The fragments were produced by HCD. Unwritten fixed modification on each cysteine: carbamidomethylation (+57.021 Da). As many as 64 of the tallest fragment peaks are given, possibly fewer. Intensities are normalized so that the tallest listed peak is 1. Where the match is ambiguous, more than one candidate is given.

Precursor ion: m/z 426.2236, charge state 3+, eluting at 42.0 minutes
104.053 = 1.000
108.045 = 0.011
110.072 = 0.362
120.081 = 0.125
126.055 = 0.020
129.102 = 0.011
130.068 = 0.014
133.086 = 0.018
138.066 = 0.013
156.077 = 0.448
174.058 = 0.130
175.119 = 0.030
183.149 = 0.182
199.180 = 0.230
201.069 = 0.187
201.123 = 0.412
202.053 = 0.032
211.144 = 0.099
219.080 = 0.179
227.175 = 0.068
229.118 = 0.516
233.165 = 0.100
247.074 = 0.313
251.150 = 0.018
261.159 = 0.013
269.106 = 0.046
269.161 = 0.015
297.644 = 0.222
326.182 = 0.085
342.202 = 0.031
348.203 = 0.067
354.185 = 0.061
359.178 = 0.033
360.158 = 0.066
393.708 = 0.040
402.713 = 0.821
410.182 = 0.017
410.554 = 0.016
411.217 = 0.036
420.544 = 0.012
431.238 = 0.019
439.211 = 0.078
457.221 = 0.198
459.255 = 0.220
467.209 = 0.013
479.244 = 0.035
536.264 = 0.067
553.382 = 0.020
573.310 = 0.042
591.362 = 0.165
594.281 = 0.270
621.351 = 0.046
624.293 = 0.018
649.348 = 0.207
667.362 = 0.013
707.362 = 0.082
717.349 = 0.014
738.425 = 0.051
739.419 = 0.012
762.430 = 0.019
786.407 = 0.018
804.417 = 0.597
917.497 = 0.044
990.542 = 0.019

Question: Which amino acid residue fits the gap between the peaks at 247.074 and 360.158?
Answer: The match is leucine or isoleucine (L/I): gap 113.084, residue mass 113.084.

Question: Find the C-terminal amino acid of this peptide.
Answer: Histidine, symbol H.

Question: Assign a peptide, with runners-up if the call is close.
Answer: MDLLPLHMGLH
ID confidence: 99%
Next best: -

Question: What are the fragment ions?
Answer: immonium M at 104.05; immonium H at 110.07; y1-H2O at 138.07; y1 at 156.08; internal LP-CO at 183.15; internal LL-CO at 199.18; internal LP at 211.14; a2 at 219.08; internal LL at 227.18; y4 2+ at 229.12; b2 at 247.07; y2-H2O at 251.15; internal HM at 269.11; y2 at 269.16; y5 2+ at 297.64; y3 at 326.18; internal DLL at 342.20; internal PLH at 348.20; y6 2+ at 354.19; b3 at 360.16; y7 2+ at 402.71; prec-NH3 3+ at 420.54; y4-H2O at 439.21; y4 at 457.22; y8 2+ at 459.26; internal PLHM at 479.24; internal PLHMG at 536.26; y10 2+ at 573.31; y5 at 594.28; internal PLHMGL at 649.35; y6 at 707.36; y7 at 804.42; y8 at 917.50